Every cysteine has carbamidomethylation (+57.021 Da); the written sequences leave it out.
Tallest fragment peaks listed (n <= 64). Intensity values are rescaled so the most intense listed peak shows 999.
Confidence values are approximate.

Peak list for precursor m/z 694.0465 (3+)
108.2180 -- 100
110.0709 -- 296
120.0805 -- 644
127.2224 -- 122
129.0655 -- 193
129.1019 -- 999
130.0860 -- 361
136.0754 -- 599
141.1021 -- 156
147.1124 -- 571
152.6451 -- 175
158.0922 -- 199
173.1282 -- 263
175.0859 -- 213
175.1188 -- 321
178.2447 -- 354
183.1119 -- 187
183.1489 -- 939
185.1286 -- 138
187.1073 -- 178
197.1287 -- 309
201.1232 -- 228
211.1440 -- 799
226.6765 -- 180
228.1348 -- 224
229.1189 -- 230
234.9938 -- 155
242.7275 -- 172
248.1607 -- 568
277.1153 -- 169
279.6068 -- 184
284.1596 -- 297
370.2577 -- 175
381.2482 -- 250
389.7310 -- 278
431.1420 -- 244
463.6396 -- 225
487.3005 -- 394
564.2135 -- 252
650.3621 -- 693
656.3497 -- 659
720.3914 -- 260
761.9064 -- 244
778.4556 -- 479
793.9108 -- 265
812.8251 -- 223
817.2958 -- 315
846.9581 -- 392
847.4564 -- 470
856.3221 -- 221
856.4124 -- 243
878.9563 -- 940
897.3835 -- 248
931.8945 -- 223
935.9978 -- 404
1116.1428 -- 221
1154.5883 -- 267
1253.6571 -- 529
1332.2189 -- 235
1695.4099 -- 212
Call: LPIGLM[Oxidation]SVVDNFKYQALR [secure, 99%]
Modified residues: oxidation on M6
Matched intensity: 48%
Bond coverage: 12 of 17
Stretches of unproven order: S7-V8, D10-F12, Q15-L17
Ions assigned:
120.08  immonium F
136.08  immonium Y
158.09  y1-NH3+
175.12  y1+
183.15  a2+
211.14  b2+
381.25  b4+
389.73  y6++
487.30  y4+
650.36  y5+
656.35  y17+++
720.39  y12++
761.91  y13-CH4SO++
778.46  y6+
793.91  y13++
846.96  y15-CH4SO++
847.46  y15-CH4SO++ isotope
878.96  y15++
1154.59  y9+
1253.66  y10+

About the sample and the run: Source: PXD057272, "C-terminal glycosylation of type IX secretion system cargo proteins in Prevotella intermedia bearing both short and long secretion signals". Material from Prevotella intermedia ATCC 25611 = DSM 20706 was analysed. Recorded for this sample: strain: ATCC 25611; medium: brain-heart infusion and tryptic soy broth with hemin, vitamin K and cysteine; time: 24 h growth. The proteins had been digested by trypsin. Note that the instrument was Orbitrap Fusion Lumos.